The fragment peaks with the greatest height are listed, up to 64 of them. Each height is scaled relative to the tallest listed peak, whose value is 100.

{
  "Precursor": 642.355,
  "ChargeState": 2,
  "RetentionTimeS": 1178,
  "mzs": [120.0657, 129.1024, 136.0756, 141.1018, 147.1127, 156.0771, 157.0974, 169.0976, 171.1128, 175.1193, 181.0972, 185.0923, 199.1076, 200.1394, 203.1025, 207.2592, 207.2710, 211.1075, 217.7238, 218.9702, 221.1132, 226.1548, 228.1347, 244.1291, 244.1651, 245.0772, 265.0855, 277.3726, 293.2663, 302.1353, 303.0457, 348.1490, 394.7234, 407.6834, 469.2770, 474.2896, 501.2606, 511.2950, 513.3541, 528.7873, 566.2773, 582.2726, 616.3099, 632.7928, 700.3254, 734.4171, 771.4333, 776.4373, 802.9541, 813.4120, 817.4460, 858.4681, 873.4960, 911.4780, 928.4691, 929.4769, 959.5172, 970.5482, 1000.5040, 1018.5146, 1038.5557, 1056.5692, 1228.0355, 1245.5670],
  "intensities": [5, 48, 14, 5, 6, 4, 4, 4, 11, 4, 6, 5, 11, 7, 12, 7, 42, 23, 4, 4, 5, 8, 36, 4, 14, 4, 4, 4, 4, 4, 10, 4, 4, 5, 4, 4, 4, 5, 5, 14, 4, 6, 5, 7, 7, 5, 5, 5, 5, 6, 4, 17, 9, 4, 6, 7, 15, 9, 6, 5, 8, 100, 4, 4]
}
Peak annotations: 147.1127 -> y1 | 244.1651 -> y2 | 513.3541 -> y4 | 771.4333 -> y6 | 858.4681 -> y7 | 959.5172 -> y8 | 1056.5692 -> y9 | 528.7873 -> y9 2+ | 228.1347 -> b2 | 129.1024 -> y1-H2O | 226.1548 -> y2-H2O | 1038.5557 -> y9-H2O | 211.1075 -> b2-NH3 | 200.1394 -> a2 | 171.1128 -> int. PT-CO | 181.0972 -> int. PT-H2O | 199.1076 -> int. PT | 700.3254 -> int. PTSEER
Candidates: {"VQPTSEERIPK": "99%"}
Modified residues: none
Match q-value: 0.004
Species: Homo sapiens
Observed mass: 1282.695 Da
Cleavage: one end was not made by the enzyme

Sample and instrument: The sample under study is from Homo sapiens. The sample: material: organoid conditioned medium; treatment: forskolin; dose: 10 µM; time: 24 h secretion after 5 days differentiation; extract: 10 kDa filtrate, endogenous peptides. Enzymatic digestion was performed using trypsin. How were the spectra acquired? On Q Exactive HF, using HCD.